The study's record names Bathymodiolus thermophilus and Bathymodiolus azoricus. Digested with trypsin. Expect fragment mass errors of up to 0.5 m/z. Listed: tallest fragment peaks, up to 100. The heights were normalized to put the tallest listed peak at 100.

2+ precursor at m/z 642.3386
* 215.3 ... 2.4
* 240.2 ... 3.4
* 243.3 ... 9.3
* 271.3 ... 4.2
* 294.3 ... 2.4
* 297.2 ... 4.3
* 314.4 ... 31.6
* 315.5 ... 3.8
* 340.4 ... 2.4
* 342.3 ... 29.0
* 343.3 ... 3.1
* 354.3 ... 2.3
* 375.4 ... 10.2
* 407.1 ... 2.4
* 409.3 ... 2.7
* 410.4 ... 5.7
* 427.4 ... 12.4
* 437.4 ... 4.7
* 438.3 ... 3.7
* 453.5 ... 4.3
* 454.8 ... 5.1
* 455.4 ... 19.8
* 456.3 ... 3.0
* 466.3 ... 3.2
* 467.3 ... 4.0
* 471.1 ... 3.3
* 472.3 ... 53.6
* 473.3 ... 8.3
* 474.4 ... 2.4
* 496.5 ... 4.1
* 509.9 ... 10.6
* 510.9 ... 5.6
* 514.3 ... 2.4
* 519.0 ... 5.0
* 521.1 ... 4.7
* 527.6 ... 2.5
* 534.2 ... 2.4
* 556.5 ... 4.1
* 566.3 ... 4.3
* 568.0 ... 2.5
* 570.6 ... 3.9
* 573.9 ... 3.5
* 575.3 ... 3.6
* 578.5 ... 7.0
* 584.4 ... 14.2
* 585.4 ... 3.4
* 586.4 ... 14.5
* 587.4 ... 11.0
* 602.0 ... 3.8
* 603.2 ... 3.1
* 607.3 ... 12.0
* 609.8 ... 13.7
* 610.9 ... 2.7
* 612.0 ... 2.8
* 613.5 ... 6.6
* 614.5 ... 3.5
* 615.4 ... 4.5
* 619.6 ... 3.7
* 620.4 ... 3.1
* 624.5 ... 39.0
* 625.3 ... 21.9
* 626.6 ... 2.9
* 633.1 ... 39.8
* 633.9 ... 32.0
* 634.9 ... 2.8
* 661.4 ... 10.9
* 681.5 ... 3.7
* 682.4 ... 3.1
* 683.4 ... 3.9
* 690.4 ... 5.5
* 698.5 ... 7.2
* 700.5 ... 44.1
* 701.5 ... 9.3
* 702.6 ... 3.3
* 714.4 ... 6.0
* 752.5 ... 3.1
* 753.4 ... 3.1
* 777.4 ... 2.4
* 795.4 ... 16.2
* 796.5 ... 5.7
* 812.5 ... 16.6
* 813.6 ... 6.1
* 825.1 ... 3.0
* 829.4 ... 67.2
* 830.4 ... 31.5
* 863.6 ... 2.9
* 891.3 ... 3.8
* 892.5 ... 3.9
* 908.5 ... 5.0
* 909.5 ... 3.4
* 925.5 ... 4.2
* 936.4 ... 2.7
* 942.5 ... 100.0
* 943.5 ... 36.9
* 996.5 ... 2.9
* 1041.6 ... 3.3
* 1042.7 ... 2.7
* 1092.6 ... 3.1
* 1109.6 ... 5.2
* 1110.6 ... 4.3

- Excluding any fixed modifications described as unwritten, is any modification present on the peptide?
  No modification to report.

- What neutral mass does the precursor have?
  Computed: 1282.663 Da. Method: (m/z − 1.00728) × 2.

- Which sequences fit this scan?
  AGGGVIENNPSLR
Probability correct: 99%

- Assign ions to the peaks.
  {"y3": 375.4, "y4": 472.3, "y5": 586.4, "y6": 700.5, "y7": 829.4, "y8": 942.5, "y9": 1041.6, "b4": 243.3, "b5": 342.3, "b6": 455.4, "b7": 584.4, "b8": 698.5, "b9": 812.5, "b11": 996.5, "b12": 1109.6, "y2-NH3": 271.3, "y6-NH3": 683.4, "y8-NH3": 925.5, "b6-H2O": 437.4, "b7-H2O": 566.3, "b8-NH3": 681.5, "b9-NH3": 795.4, "b10-NH3": 892.5, "precursor-H2O 2+": 633.1, "b6 isotope": 456.3, "y4 isotope": 473.3, "b7 isotope": 585.4, "y6 isotope": 701.5, "b9-NH3 isotope": 796.5, "b9 isotope": 813.6, "y7 isotope": 830.4, "y8 isotope": 943.5, "y9 isotope": 1042.7, "b12 isotope": 1110.6}

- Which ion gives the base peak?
  At m/z 942.5: y8, corresponding to the last 8 residues (IENNPSLR), charge 1+.

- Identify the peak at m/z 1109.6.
  The ion at m/z 1109.6 is b12, corresponding to the first 12 residues (AGGGVIENNPSL), charge 1+.

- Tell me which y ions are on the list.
  y3, y4, y5, y6, y7, y8 and y9.

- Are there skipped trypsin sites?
  No site was missed.